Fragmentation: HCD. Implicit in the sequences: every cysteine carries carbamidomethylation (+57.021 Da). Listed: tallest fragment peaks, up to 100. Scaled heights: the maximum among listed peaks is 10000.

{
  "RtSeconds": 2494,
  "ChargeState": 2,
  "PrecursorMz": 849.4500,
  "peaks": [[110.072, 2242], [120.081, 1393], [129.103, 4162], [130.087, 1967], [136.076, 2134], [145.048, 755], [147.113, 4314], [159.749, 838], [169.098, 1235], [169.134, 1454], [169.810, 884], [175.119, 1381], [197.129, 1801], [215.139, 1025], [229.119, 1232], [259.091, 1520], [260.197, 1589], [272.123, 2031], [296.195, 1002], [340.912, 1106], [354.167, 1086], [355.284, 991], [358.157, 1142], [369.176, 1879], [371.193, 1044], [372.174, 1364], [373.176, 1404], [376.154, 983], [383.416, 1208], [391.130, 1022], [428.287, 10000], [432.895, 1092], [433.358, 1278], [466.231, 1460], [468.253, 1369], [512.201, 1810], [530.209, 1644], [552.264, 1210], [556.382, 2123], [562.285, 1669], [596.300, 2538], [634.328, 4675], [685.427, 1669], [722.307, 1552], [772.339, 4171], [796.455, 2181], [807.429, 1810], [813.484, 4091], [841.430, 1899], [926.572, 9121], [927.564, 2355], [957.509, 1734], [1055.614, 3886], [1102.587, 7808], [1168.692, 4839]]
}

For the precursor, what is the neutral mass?
First m/z − 1.00728, then × 2: 1696.885 Da.

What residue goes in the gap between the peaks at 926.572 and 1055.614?
gap=129.042; residue=glutamate (E); residue mass=129.043

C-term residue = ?
Lysine, written K.

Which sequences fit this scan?
GDVEELEIQEKPALK
ID confidence: firm

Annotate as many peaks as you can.
y1-H2O (129.103), y1-NH3 (130.087), y1 (147.113), int. PA (169.098), int. VE (229.119), int. EE (259.091), y2 (260.197), b3 (272.123), int. EEL-H2O (354.167), int. EIQ (371.193), int. EEL (372.174), y4 (428.287), b5-H2O (512.201), b5 (530.209), y5 (556.382), y6 (685.427), b7 (772.339), y7-NH3 (796.455), y7 (813.484), y8 (926.572), y9 (1055.614), y10 (1168.692)

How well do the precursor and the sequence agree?
Computed m/z 849.4514, giving -1.7 ppm error.

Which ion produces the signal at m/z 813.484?
m/z 813.484 is due to y7, that is, the last 7 residues (QEKPALK), charge 1+.

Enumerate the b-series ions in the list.
b3, b5 and b7.